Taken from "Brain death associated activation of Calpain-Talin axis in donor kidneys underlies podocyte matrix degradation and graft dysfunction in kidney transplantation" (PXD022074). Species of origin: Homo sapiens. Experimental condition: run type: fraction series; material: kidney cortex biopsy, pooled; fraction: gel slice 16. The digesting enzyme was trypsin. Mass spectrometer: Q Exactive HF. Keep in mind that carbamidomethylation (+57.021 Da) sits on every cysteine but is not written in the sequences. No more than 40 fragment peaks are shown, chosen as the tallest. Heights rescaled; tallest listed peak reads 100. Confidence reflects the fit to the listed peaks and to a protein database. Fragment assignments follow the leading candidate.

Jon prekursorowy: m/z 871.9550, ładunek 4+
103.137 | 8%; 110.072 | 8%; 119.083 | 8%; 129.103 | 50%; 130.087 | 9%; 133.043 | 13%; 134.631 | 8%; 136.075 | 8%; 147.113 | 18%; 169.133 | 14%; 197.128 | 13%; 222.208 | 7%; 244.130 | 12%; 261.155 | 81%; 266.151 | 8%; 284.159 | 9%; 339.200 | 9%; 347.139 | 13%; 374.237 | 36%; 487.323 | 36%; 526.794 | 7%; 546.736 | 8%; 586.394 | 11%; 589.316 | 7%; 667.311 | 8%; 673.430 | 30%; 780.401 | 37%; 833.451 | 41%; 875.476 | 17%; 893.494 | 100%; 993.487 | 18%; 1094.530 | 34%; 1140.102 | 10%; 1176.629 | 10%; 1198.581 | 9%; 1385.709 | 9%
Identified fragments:
mz,ion
110.072,imm H
129.103,y1-H2O
130.087,y1-NH3
133.043,imm C(cam)
147.113,y1
169.133,int. PV-CO
197.128,int. PV
244.130,y2-NH3
261.155,y2
266.151,int. PVS-H2O
284.159,int. PVS
347.139,int. CSV
374.237,y3
487.323,y4
586.394,y5
667.311,b5
673.430,y6
780.401,b6
833.451,y7
875.476,b7-H2O
893.494,b7
993.487,y8
1094.530,y9
1176.629,b10
1198.581,y21^2
Leading candidate: (+26)-LKDHM(ox)LIPVSMSELEKVDGLLTCCSVLINK, 35%; else other, 65%